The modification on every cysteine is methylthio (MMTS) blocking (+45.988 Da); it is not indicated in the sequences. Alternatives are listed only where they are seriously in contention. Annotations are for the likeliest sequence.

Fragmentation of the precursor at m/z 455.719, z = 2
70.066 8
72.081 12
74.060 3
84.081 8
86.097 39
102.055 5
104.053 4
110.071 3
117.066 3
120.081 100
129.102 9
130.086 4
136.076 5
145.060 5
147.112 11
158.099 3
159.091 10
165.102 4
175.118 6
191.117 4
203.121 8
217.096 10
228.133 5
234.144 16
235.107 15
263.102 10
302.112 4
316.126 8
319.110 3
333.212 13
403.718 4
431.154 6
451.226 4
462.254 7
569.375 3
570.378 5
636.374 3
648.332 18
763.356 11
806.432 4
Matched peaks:
y1 +K 147.11
y2 +S 234.14
y3 +V 333.21
y4 +E 462.25
y5 +W 648.33
y6 +D 763.36
b2 +FD 263.10
y1-H2O 129.10
y1-NH3 130.09
a2 235.11
internal DW 302.11
internal WE 316.13
internal DWE 431.15
V immonium 72.08
K-NH3 immonium 84.08
E immonium 102.06
F immonium 120.08
W immonium 159.09
Match: FDWEVSK - confident, 99%
PTMs: none; Molecular formula: C43H59N9O13; Cleavages seen: 6 of 6; From protein: Arrestin-related trafficking adapter 6 (ALY1, P36117); Protein's organism: Saccharomyces cerevisiae; Neutral mass: 909.423 Da; Residues whose order the peaks leave open: none

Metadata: Sample from Saccharomyces cerevisiae. Sample conditions: material: whole cell lysate, affinity pulldown eluate; medium: YPD; time: mid-exponential phase. Proteins were cut into peptides with trypsin. Acquisition instrument: Q Exactive.